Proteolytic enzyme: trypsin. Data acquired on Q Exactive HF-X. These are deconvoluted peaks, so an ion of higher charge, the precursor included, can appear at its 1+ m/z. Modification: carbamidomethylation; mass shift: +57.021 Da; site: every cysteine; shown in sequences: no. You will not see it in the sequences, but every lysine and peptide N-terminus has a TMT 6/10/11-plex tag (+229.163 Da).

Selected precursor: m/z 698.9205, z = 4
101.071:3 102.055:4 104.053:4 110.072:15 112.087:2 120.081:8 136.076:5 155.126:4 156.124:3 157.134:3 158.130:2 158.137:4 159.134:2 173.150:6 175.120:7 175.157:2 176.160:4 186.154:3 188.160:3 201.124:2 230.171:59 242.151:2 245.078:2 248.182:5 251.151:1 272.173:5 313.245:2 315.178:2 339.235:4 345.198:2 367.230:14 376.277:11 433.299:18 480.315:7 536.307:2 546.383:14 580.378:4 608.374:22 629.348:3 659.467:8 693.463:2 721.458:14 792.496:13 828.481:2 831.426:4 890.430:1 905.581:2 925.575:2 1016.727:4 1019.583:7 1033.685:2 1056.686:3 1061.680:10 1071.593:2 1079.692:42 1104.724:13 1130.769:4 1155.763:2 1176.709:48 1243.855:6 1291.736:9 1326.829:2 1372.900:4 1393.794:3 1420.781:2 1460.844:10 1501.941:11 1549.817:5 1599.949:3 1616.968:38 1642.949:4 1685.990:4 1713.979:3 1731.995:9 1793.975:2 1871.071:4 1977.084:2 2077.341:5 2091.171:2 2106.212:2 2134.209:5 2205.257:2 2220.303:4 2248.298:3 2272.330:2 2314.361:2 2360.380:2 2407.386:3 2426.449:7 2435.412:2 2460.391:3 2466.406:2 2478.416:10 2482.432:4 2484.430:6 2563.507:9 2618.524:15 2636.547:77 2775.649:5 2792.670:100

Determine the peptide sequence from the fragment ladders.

The precursor at m/z 698.9205, charge 4+, has a neutral mass of 2791.653 Da.

Here is the y series, read from the C-terminus and starting from water plus a proton (19.018):
y1 376.277: +357.259 = K(+229.16)
y2 433.299: +57.022 = G
y3 546.383: +113.084 = L/I
y4 659.467: +113.084 = L/I
y5 1016.727: +357.260 = K(+229.16)
y6 1130.769: +114.042 = N
y7 1243.855: +113.086 = L/I
y8 1372.900: +129.045 = E
y9 1501.941: +129.041 = E
y10 1616.968: +115.027 = D
y11 1731.995: +115.027 = a gap consistent with D
y? 2426.449: +694.454 = unidentified residues
How far from the last y ion to MH+? 366.21 = H with the terminal +229.16

b ions in order from the N-terminus, measured from a proton (1.007):
b1 367.230: +366.223 = H with the terminal +229.16
b2 480.315: +113.085 = L/I
b3 608.374: +128.059 = Q
b4 721.458: +113.084 = L/I
b5 792.496: +71.038 = A
b6 905.581: +113.085 = L/I
b7 1061.680: +156.099 = R
b8 1176.709: +115.029 = a gap consistent with D
b9 1291.736: +115.027 = D
b10 1420.781: +129.045 = E
b11 1549.817: +129.036 = E
b? 2134.209: +584.392 = unidentified residues
b? 2360.380: +226.171 = a gap consistent with L/I + L/I
The whole peptide (MH+ - H2O) lies 414.27 above the last b ion, matching a gap that could be G + K(+229.16)

So far the sequence reads HLQLALR(115.029 Da)DEELNKLLGK, with masses in place of the unread parts. L stands for leucine or isoleucine, which have the same mass.

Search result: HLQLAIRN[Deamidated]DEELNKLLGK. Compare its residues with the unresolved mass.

115.029 Da is N[Deamidated], whose residues add up to 115.027.
The peptide's calculated mass is 2791.653 Da.

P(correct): 95%
Matched peaks: [(376.277, "y1"), (433.299, "y2"), (546.383, "y3"), (659.467, "y4"), (1016.727, "y5"), (1130.769, "y6"), (1243.855, "y7"), (1372.900, "y8"), (1501.941, "y9"), (1616.968, "y10"), (1731.995, "y11"), (2426.449, "y17"), (367.230, "b1"), (480.315, "b2"), (608.374, "b3"), (721.458, "b4"), (792.496, "b5"), (905.581, "b6"), (1061.680, "b7"), (1176.709, "b8"), (1291.736, "b9"), (1420.781, "b10"), (1549.817, "b11"), (2134.209, "b14"), (2360.380, "b16"), (1599.949, "y10-NH3"), (1713.979, "y11-H2O"), (1871.071, "y12-NH3"), (339.235, "a1"), (580.378, "a3"), (693.463, "a4"), (1033.685, "a7"), (2106.212, "a14"), (2792.670, "parent"), (101.071, "immonium Q"), (102.055, "immonium E"), (110.072, "immonium H"), (112.087, "immonium R-NH3"), (230.171, "whole tag")]